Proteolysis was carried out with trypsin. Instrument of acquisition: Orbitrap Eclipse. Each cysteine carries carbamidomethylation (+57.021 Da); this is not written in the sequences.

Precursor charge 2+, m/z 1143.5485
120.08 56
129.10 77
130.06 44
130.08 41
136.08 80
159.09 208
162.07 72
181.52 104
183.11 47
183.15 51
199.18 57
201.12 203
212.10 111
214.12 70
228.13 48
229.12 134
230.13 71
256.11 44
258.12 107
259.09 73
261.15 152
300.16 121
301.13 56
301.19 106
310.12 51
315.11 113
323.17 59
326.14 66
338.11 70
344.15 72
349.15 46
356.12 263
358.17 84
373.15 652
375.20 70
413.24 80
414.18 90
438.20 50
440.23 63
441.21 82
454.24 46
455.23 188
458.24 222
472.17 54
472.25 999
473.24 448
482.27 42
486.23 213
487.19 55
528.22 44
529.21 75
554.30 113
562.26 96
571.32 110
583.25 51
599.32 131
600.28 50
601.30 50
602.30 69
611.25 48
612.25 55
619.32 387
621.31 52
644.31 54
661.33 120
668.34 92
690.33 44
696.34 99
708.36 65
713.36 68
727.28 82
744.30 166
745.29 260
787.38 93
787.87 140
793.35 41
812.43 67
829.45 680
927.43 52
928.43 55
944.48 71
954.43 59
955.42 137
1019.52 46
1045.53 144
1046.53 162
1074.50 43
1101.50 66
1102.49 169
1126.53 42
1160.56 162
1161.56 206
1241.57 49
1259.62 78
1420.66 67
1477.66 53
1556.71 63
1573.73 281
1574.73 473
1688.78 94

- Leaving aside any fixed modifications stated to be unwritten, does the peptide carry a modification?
  Yes. To be listed: deamidation on N11.

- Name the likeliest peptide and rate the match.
    WADILNPGCVN[+0.9840]TDPIFPNNK | very high

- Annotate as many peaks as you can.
  m/z 120.08: immonium F
m/z 129.10: y1-H2O+
m/z 130.08: y1-NH3+
m/z 159.09: immonium W
m/z 201.12: internal DI-CO
m/z 212.10: internal NP
m/z 228.13: internal LN
m/z 229.12: internal DI
m/z 230.13: a2+
m/z 258.12: b2+
m/z 261.15: y2+
m/z 300.16: internal ADI
m/z 315.11: internal PGC
m/z 326.14: internal PNN
m/z 373.15: b3+
m/z 375.20: y3+
m/z 413.24: internal ADIL
m/z 414.18: internal PGCV
m/z 454.24: y4-H2O+
m/z 455.23: y4-NH3+
m/z 458.24: a4+
m/z 472.25: y4+
m/z 486.23: b4+
m/z 571.32: a5+
m/z 599.32: b5+
m/z 602.30: y5-NH3+
m/z 619.32: y5+
m/z 621.31: y11-H2O++
m/z 696.34: b6-NH3+
m/z 713.36: b6+
m/z 787.38: y14++
m/z 787.87: y14++ M+1
m/z 812.43: y7-NH3+
m/z 829.45: y7+
m/z 944.48: y8+
m/z 1045.53: y9+
m/z 1046.53: y9+ M+1
m/z 1126.53: b10+
m/z 1160.56: y10+
m/z 1161.56: y10+ M+1
m/z 1241.57: b11+
m/z 1259.62: y11+
m/z 1556.71: y14-NH3+
m/z 1573.73: y14+
m/z 1574.73: y14+ M+1

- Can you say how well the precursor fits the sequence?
  A theoretical m/z of 1143.5466 puts the error at +1.7 ppm.

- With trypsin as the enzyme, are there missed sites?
  Zero missed sites.

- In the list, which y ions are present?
  y2, y3, y4, y5, y7, y8, y9, y10, y11 and y14.

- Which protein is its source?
  Chlorophyll a-b binding protein, chloroplastic (lhaB, Q41038, Pisum sativum), residues 168 to 187.